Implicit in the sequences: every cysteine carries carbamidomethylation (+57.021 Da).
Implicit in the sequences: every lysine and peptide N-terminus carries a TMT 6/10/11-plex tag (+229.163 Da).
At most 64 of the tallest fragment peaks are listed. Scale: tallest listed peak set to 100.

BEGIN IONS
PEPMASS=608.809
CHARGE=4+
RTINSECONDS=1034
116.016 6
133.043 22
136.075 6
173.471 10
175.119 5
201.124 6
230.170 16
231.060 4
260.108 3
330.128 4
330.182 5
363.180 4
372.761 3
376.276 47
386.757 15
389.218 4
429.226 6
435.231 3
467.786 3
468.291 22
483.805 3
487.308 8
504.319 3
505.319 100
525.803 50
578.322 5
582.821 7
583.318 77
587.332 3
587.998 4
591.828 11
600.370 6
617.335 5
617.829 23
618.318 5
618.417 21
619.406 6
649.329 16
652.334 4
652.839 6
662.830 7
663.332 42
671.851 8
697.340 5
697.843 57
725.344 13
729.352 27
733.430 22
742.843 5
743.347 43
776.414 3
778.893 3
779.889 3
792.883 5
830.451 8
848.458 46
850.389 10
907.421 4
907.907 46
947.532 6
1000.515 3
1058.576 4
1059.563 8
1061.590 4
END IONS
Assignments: 376.276 = y1 | 505.319 = y2 | 733.430 = y4 | 848.458 = y5 | 947.532 = y6 | 386.757 = b4++ | 468.291 = b5++ | 525.803 = b6++ | 583.318 = b7++ | 663.332 = b8++ | 743.347 = b9++ | 792.883 = b10++ | 850.389 = b11++ | 907.907 = b12++ | 487.308 = y2-H2O | 830.451 = y5-H2O | 231.060 = DD internal | 260.108 = CV internal | 330.128 = VDD internal | 133.043 = Imm-C(cam) | 136.075 = Imm-Y | 230.170 = cleaved tag
Leading candidate: KGGAYDDCCVDDIEK
Chance of being right: 99%
Mods: only the fixed ones | Theoretical neutral mass: 2431.1968 Da | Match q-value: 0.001 | From protein: Pherophorin domain-containing protein (CHLRE_03g155300v5, A0A2K3DW03) | Position in protein: 411-425 | Taxon: Chlamydomonas reinhardtii | Observed mass: 2431.207 Da | Residues the ladder does not order: K1-A4

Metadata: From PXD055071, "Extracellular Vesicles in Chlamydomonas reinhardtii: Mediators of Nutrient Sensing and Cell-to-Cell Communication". Sampled organism(s): Chlamydomonas reinhardtii. Cells grown in TAP or nitrogen-free TAP under continuous light at 25 °C; extracellular vesicles isolated from culture medium and proteins analysed by LC-MS/MS on an Orbitrap Fusion. Sample conditions: material: extracellular vesicles from culture medium. Digested with trypsin. Instrument used: Orbitrap Fusion. Fragmentation used: HCD.